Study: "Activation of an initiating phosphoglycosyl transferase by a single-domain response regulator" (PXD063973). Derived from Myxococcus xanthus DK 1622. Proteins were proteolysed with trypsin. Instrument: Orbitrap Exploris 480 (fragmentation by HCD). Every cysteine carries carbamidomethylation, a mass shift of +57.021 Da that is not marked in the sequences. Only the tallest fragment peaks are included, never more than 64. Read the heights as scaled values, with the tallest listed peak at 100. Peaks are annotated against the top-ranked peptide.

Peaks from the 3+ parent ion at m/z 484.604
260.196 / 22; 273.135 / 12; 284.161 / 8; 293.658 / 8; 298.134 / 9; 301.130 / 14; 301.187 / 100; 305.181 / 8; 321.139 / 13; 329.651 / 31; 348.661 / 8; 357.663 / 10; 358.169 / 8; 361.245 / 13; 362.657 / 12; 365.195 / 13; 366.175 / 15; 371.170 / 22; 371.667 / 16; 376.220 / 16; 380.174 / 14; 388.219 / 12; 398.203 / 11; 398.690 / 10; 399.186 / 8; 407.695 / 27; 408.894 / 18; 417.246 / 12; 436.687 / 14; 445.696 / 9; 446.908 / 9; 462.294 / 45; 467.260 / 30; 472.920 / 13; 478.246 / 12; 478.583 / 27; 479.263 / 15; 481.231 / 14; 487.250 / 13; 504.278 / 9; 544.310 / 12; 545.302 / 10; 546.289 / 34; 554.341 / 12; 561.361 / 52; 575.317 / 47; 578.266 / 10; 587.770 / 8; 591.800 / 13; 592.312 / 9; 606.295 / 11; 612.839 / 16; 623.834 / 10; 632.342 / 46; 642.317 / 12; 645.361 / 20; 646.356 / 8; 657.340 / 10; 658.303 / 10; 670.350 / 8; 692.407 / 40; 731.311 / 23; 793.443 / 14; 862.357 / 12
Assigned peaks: 365.195 (b3+) | 408.894 (y11+++) | 417.246 (y3+) | 446.908 (y12+++) | 544.310 (y10++) | 546.289 (y4+) | 612.839 (y11++) | 645.361 (y5+)
First choice: LNHAGVSKVEIER
Est. probability: 85%
Elemental formula: C62H106N20O20; Calculated mass: 1450.7892 Da; Bond coverage: 6 of 12; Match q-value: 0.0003; Protein match: Small ribosomal subunit protein uS3 (rpsC, Q1D769); Position in protein: 46-58; Organism: Myxococcus xanthus; Precursor neutral mass: 1450.790 Da; Termini: one end was not made by the enzyme